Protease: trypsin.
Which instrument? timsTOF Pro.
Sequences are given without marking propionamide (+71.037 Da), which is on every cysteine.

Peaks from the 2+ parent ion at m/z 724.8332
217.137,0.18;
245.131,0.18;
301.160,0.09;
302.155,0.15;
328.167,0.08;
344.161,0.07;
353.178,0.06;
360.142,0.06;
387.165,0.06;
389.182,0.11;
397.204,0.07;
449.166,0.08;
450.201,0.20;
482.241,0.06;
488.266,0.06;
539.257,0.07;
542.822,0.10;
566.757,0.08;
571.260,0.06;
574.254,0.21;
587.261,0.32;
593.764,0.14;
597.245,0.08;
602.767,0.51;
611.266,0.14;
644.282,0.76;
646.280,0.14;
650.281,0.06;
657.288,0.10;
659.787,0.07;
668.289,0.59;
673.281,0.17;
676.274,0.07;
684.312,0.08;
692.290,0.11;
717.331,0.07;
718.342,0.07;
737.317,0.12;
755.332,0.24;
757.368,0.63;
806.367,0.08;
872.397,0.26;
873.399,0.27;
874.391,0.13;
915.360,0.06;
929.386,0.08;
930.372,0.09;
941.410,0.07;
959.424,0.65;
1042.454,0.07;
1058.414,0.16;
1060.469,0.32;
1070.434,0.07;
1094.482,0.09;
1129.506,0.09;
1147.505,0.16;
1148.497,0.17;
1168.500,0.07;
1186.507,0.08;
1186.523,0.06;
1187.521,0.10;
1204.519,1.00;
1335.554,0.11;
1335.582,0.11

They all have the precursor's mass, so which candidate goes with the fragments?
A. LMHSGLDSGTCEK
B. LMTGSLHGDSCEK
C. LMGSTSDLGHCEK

It is C, LMGSTSDLGHCEK. b and y ions with a match: 7 for A, 8 for B and 17 for C.

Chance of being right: 99%
What each peak is: a(2)+ at 217.137, b(2)+ at 245.131, b(3)+ at 302.155, b(4)+ at 389.182, y(3)+ at 450.201, y(10)++ at 574.254, y(4)+ at 587.261, y(11)-H2O++ at 593.764, y(11)++ at 602.767, y(5)+ at 644.282, y(12)++ at 668.289, b(7)+ at 692.290, y(6)+ at 757.368, y(7)+ at 872.397, y(7)+ isotope at 873.399, y(8)-H2O+ at 941.410, y(8)+ at 959.424, y(9)-H2O+ at 1042.454, y(9)+ at 1060.469, y(10)-H2O+ at 1129.506, y(10)+ at 1147.505, y(11)-H2O+ at 1186.523, y(11)+ at 1204.519, y(12)+ at 1335.554